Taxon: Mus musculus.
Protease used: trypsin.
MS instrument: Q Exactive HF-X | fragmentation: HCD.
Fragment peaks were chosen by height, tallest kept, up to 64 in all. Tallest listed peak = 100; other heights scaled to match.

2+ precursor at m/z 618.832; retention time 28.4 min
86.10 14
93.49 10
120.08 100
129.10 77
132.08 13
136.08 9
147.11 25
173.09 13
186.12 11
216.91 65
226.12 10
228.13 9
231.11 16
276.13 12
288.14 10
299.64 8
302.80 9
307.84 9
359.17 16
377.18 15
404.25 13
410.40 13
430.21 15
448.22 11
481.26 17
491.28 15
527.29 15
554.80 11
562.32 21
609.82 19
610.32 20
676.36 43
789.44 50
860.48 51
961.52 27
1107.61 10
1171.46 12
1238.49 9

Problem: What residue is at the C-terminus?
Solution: Lysine, K.

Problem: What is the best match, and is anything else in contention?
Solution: AGFTALNASKEK
Probability correct: 99%

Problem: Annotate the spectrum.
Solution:
mz,ion
86.10,immonium L/I
120.08,immonium F
129.10,y(1)-H2O
147.11,y(1)
173.09,internal TA
228.13,internal LN
276.13,b(3)
359.17,b(4)-H2O
377.18,b(4)
404.25,y(3)
430.21,b(5)-H2O
448.22,b(5)
481.26,b(10) 2+
491.28,y(4)
554.80,y(10) 2+
562.32,y(5)
609.82,precursor-H2O 2+
610.32,precursor-NH3 2+
676.36,y(6)
789.44,y(7)
860.48,y(8)
961.52,b(10)

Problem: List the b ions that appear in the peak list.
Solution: b3, b4, b5 and b10.

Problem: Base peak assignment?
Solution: The signal at m/z 120.08 corresponds to immonium F, namely the immonium ion of phenylalanine.

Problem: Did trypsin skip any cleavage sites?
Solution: Missed cleavage count: 1; located after K10.